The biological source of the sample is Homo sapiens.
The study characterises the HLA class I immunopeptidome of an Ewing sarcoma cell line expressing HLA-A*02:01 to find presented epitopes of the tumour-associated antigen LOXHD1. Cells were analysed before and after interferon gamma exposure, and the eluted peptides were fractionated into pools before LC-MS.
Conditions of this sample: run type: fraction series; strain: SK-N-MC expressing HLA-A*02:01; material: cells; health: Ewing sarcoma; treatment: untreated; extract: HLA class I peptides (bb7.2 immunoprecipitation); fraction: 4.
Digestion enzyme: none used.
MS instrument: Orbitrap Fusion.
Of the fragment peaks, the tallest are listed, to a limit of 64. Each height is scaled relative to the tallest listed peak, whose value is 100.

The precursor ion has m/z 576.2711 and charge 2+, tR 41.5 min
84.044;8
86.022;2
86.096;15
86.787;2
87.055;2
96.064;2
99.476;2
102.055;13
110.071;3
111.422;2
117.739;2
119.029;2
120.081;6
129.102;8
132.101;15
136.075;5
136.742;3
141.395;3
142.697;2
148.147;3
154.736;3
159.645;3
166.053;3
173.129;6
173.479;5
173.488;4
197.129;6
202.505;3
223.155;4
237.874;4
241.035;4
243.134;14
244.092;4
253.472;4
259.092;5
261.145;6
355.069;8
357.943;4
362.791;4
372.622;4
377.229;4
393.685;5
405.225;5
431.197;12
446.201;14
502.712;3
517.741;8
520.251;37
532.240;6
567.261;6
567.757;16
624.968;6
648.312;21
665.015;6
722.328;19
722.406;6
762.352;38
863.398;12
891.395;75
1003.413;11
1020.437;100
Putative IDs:
  RTFDQNEEL (prob. 99%)
PTMs: none
Formula: C48H74N14O19
Matched intensity: 71%
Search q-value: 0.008
Protein match: Zinc finger protein ZPR1 (ZPR1, O75312)
Location: 433-441
Protein's organism: Homo sapiens
Fragment assignments: 132.101 y1, 261.145 y2, 405.225 b3, 520.251 b4, 648.312 b5, 762.352 b6, 891.395 b7, 446.201 b7^2, 1020.437 b8, 243.134 y2-H2O, 1003.413 b8-NH3, 377.229 a3, 863.398 a7, 567.261 parent-H2O^2, 567.757 parent-NH3^2, 244.092 internal DQ, 259.092 internal EE, 84.044 imm(E-H2O), 86.096 imm(L/I), 87.055 imm(N), 102.055 imm(E), 120.081 imm(F)